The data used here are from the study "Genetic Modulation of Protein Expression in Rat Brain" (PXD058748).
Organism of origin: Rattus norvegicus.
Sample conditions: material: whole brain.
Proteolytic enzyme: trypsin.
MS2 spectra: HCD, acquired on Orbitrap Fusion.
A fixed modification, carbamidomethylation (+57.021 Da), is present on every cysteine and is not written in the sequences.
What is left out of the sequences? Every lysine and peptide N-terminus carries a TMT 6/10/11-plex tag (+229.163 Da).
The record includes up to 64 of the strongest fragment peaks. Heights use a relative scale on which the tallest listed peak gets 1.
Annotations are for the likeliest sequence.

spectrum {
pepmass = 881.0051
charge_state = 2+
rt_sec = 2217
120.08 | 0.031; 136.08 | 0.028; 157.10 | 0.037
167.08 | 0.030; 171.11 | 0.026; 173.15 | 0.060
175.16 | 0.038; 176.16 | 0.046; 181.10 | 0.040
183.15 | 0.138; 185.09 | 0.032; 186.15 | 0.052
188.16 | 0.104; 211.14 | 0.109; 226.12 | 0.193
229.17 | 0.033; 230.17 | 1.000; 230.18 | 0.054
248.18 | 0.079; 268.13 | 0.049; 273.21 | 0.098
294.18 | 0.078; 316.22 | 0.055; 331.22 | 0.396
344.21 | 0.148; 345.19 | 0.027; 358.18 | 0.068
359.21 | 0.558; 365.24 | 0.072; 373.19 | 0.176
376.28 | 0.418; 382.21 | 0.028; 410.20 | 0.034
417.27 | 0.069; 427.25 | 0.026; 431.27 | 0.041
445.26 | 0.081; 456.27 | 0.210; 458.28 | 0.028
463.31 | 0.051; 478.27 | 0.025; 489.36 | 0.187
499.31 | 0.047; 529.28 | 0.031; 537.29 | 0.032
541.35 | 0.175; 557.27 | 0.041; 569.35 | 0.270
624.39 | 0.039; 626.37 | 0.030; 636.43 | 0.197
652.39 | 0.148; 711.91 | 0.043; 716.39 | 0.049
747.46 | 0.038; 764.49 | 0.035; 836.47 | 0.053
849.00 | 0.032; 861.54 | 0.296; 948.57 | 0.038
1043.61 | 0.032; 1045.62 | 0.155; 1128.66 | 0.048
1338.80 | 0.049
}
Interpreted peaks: 376.28 y1; 489.36 y2; 636.43 y3; 764.49 y4; 861.54 y5; 431.27 y5^2+; 948.57 y6; 1045.62 y7; 359.21 b1; 456.27 b2; 569.35 b3; 716.39 b4; 747.46 y4-NH3; 1128.66 y8-CH4SO; 1338.80 y10-CH4SO; 652.39 b4-CH4SO; 836.47 b6-CH4SO; 331.22 a1; 541.35 a3; 849.00 parent-CH4SO^2+; 157.10 int PS-CO; 167.08 int PS-H2O; 183.15 int PL-CO; 185.09 int PS; 211.14 int PL; 226.12 int PQ; 358.18 int PLM[Oxidation]; 373.19 int PQF; 410.20 int PSPQ; 557.27 int PSPQF; 120.08 Imm-F; 230.17 whole tag
Rank 1: EPLM[Oxidation]PSPQFIK
Probability correct: 99%
Molecular formula: C76[13C]8H135N15[15N]2O21S; Theoretical neutral mass: 1759.9948 Da; Precursor error: +0.5 ppm; Intensity explained: 76%; Backbone bonds with an ion: 10 of 10; Source protein: Mitochondrial import receptor subunit TOM70 (Tomm70, Q75Q39); Precursor neutral mass: 1759.996 Da; Stretches of unproven order: none